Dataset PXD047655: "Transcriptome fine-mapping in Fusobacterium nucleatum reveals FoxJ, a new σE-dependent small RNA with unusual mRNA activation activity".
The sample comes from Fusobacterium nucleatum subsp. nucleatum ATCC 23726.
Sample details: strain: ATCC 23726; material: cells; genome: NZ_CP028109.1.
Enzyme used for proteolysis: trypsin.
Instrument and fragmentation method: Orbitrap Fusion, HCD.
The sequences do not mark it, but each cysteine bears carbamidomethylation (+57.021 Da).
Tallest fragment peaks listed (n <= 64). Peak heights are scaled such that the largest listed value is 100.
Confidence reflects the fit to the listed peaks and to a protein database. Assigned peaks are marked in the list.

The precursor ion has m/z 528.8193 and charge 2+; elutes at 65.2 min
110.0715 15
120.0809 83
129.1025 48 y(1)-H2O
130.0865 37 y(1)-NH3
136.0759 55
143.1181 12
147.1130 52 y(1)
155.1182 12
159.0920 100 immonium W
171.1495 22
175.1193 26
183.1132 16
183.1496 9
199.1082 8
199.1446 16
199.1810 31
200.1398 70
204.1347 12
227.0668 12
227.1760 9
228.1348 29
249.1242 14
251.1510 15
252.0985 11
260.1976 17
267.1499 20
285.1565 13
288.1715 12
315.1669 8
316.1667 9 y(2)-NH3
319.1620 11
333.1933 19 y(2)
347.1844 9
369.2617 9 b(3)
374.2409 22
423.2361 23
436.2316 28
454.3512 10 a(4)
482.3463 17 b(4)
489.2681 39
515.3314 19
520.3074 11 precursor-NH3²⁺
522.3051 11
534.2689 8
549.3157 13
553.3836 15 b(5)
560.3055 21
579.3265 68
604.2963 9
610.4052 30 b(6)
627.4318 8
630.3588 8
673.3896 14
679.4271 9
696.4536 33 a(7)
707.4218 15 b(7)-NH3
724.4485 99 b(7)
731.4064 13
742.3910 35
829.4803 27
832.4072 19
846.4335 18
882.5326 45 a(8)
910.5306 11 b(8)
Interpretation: RLVIAGNWK, confident, 99%
Chemical formula: C49H81N15O11
Calculated monoisotopic mass: 1055.6240 Da
Mass error: +0.0 ppm
Share of listed intensity explained: 36%
Protein: Triosephosphate isomerase (tpiA, Q8RDX7)
Another precursor seems to contribute: NIGVIADGGIK (2+), giving b(2) 228.1348, y(2) 260.1976, b(3) 285.1565, y(4) 374.2409, y(5) 489.2681, y(6) 560.3055, y(7) 673.3896, y(9) 829.4803